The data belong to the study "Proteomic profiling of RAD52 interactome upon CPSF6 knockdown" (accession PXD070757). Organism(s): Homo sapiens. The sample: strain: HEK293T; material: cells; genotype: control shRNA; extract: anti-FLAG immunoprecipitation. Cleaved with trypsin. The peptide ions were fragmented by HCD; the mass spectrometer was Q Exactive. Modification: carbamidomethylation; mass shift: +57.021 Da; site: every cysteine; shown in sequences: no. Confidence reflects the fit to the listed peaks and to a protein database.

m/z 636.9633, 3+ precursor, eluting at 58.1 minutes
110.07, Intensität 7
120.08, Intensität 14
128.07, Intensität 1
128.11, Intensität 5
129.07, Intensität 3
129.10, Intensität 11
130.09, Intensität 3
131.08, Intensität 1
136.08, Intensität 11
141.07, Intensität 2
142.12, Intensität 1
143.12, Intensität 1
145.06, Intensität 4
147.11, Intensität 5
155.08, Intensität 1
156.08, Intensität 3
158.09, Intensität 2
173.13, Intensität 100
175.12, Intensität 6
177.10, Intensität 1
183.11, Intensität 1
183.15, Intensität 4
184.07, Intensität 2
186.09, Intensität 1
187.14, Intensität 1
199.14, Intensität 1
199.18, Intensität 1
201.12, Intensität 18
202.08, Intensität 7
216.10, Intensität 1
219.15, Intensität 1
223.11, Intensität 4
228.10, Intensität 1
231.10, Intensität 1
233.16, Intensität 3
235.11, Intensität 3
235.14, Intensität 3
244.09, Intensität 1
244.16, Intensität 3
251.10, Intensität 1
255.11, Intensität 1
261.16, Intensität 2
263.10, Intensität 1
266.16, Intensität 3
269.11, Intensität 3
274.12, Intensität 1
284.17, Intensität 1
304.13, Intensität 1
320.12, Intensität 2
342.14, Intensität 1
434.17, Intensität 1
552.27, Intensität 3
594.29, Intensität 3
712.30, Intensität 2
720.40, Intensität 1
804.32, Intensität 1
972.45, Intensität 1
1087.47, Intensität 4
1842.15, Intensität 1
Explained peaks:
  147.11 y1
  284.17 y2
  552.27 y4
  712.30 y5
  972.45 y7
  1087.47 y8
  201.12 b2
  129.10 y1-H2O
  130.09 y1-NH3
  266.16 y2-H2O
  183.11 b2-H2O
  173.13 a2
  129.07 int(GA)
  145.06 int(SG)
  184.07 int(SGG-H2O)
  186.09 int(GGA)
  202.08 int(SGG)
  216.10 int(GAS)
  223.11 int(SY-CO)
  233.16 int(FL-CO)
  235.11 int(DF-CO)
  251.10 int(SY)
  261.16 int(FL)
  263.10 int(DF)
  269.11 int(HM)
  274.12 int(LC)
  110.07 imm(H)
  120.08 imm(F)
  136.08 imm(Y)
Best candidate: SLSGGASYVDFLCHMHK
Estimated confidence: good
Formula: C83H125N23O25S2
Calculated monoisotopic mass: 1907.8658 Da
Precursor error: +1.2 ppm
From protein: Protein transport protein Sec24C (SEC24C, P53992)
Location: 1071-1087
Measured neutral mass: 1907.868 Da
Order not fixed by the main ion series: S1-L2, S3-V9, F11-L12, H14-M15